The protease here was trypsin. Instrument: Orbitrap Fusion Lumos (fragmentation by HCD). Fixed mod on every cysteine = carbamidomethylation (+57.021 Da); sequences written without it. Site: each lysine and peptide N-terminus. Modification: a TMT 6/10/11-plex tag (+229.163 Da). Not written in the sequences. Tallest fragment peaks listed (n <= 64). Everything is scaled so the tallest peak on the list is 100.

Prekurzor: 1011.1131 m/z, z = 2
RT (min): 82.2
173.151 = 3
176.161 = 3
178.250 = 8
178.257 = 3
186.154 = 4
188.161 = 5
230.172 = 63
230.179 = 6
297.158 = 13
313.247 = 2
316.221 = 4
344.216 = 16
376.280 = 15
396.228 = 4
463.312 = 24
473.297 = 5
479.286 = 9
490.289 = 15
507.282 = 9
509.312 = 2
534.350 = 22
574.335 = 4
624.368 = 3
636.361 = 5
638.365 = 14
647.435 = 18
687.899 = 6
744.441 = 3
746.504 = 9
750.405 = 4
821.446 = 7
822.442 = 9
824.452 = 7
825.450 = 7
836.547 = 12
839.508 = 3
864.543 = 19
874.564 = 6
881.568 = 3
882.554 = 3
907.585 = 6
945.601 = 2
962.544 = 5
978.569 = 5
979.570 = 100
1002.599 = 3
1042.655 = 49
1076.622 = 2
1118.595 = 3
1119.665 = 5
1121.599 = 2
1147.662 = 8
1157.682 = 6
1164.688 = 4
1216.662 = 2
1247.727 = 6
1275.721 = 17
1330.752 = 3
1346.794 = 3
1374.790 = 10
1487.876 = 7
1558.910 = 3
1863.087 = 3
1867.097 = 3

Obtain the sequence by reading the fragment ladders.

Given a precursor m/z of 1011.1131 and a charge of 2+, the neutral mass equals 2020.212 Da.

y ladder, starting at 19.018 for water plus a proton, read from the C-terminus:
y1 376.280: +357.262 = K(+229.16)
y2 463.312: +87.032 = S
y3 534.350: +71.038 = A
y4 647.435: +113.085 = L/I
y5 746.504: +99.069 = V
y6 874.564: +128.060 = Q
y7 945.601: +71.037 = A
y8 1042.655: +97.054 = P
y9 1157.682: +115.027 = D
What remains between the final y ion and the whole peptide (MH+)? 863.54 = residues left unassigned

b series read N-terminus first; origin at a proton (1.007):
b1 344.216: +343.209 = N with the terminal +229.16
b2 507.282: +163.066 = Y
b3 864.543: +357.261 = K(+229.16)
b4 979.570: +115.027 = D
b5 1076.622: +97.052 = P
b6 1147.662: +71.040 = A
b7 1275.721: +128.059 = Q
b8 1374.790: +99.069 = V
b9 1487.876: +113.086 = L/I
b10 1558.910: +71.034 = A
MH+ - H2O - last b ion: 444.30 = a gap, perhaps K(+229.16) + S

For the matched peptide, NYKDPAQVLASK, the calculated mass is 2020.193 Da. The ladders do not distinguish L from I.

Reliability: very strong
Assignments: [(230.172, "tag ion"), (297.158, "internal PAQ"), (316.221, "a1"), (344.216, "b1"), (376.280, "y1"), (396.228, "internal PAQV"), (463.312, "y2"), (473.297, "internal KD"), (479.286, "a2"), (507.282, "b2"), (509.312, "internal PAQVL"), (534.350, "y3"), (574.335, "b6(2+)"), (636.361, "internal YKD"), (638.365, "b7(2+)"), (647.435, "y4"), (687.899, "b8(2+)"), (744.441, "b9(2+)"), (746.504, "y5"), (836.547, "a3"), (839.508, "y11(2+)"), (864.543, "b3"), (874.564, "y6"), (945.601, "y7"), (962.544, "b4-NH3"), (979.570, "b4"), (1002.599, "parent-NH3(2+)"), (1042.655, "y8"), (1076.622, "b5"), (1119.665, "a6"), (1147.662, "b6"), (1157.682, "y9"), (1247.727, "a7"), (1275.721, "b7"), (1346.794, "a8"), (1374.790, "b8"), (1487.876, "b9"), (1558.910, "b10")]